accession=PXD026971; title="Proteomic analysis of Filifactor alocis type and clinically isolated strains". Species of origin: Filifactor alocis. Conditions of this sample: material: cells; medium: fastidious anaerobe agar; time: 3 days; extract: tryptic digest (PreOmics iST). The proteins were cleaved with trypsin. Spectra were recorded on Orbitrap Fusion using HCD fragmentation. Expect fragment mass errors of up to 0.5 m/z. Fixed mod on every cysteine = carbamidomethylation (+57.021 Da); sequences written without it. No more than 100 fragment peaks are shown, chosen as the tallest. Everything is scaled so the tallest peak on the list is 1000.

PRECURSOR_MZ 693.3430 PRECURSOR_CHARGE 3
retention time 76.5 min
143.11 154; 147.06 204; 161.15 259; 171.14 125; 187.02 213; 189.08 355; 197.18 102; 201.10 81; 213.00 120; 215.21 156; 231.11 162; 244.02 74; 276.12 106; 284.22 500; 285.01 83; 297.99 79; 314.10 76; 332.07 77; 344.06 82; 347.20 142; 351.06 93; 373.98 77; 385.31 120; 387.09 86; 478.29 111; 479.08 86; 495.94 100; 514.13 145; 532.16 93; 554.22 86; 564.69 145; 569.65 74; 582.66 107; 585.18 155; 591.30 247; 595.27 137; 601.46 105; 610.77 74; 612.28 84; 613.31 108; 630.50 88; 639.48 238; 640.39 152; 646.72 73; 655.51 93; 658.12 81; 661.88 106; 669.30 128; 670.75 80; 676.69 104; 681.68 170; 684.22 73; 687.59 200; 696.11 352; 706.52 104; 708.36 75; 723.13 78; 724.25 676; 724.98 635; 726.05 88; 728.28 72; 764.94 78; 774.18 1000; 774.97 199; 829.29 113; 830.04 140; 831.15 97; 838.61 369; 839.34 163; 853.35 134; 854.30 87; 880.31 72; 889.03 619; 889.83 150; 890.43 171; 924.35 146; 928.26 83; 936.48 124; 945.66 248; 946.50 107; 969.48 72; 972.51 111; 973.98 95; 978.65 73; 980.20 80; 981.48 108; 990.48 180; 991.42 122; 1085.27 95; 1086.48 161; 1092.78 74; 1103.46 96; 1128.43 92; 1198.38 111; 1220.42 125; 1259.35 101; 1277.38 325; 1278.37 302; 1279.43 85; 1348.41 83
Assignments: y1 +K 147.06 | y2 +E 276.12 | y3 +A 347.20 | y4 +M 478.29 | y5 +I 591.30 | y7 +FD 853.35 | y8 +H 990.48 | y8 2+ 495.94 | y9 3+ +E 373.98 | y10 2+ +T 610.77 | y11 +G 1277.38 | y11 2+ 639.48 | y12 2+ +I 696.11 | y13 2+ +G 724.25 | y14 2+ +V 774.18 | y15 2+ +E 838.61 | y16 2+ +T 889.03 | y17 2+ +L 945.66 | b2 +ST 189.08 | b5 +LTE 532.16 | y14-H2O 2+ 764.94 | b3-H2O 284.22 | a2 161.15 | b12 2+ or b6-H2O 613.31 | y7 isotope 854.30 | y8 isotope 991.42 | y11 isotope 1278.37
Interpretation: STLTEVGIGTEHFDIMAEK
P(correct): 0.99
Chemical formula: C90H144N22O32S; Theoretical neutral mass: 2077.0038 Da; Mass error: +1.6 ppm; Intensity explained: 45%; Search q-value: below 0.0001; From protein: Alcohol dehydrogenase, iron-dependent (HMPREF0389_01593, D6GU03); Taxon: Filifactor alocis